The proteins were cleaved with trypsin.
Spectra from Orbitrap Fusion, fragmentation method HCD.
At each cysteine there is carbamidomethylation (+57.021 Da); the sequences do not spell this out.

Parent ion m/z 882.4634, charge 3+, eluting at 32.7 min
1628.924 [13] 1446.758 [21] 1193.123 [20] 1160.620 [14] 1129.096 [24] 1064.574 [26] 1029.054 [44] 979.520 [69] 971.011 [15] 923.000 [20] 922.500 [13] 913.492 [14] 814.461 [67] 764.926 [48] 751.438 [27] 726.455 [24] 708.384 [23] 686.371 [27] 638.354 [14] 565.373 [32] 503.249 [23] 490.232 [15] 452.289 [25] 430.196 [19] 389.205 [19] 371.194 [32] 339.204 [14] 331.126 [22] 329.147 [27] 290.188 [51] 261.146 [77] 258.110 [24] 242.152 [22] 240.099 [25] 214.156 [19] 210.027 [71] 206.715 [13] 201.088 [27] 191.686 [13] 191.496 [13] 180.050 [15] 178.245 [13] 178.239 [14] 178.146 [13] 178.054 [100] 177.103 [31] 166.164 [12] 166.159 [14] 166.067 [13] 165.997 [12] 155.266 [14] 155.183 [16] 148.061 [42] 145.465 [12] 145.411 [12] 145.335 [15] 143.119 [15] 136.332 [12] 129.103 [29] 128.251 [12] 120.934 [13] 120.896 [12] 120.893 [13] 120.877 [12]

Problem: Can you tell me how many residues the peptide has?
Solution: Peptide length = 23 residues.

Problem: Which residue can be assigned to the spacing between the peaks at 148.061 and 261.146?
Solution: The spacing of 113.085 matches leucine or isoleucine (L/I), whose residue mass is 113.084.

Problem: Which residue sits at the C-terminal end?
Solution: Glutamate, written E.

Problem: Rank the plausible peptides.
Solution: IKEINKPETYAQLVSENVAEQLE
Confidence in the match: 99%

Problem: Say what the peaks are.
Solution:
| m/z | ion |
|---|---|
| 148.061 | y1 |
| 261.146 | y2 |
| 329.147 | int. AEQ |
| 331.126 | int. SEN |
| 371.194 | y3-H2O |
| 389.205 | y3 |
| 430.196 | int. VSEN |
| 708.384 | b12(2+) |
| 726.455 | b6 |
| 764.926 | b13(2+) |
| 814.461 | b14(2+) |
| 913.492 | b16-H2O(2+) |
| 922.500 | b16(2+) |
| 923.000 | b16(2+) iso1 |
| 971.011 | b17-NH3(2+) |
| 979.520 | b17(2+) |
| 1029.054 | b18(2+) |
| 1064.574 | b19(2+) |
| 1129.096 | b20(2+) |
| 1193.123 | b21(2+) |

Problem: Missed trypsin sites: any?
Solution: The chain stayed uncut after K2, which makes 1.

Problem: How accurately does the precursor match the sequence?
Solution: The calculated m/z is 882.4605, so the error is +3.3 ppm.

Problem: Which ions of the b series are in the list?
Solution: b6, b12, b13, b14, b16, b17, b18, b19, b20 and b21.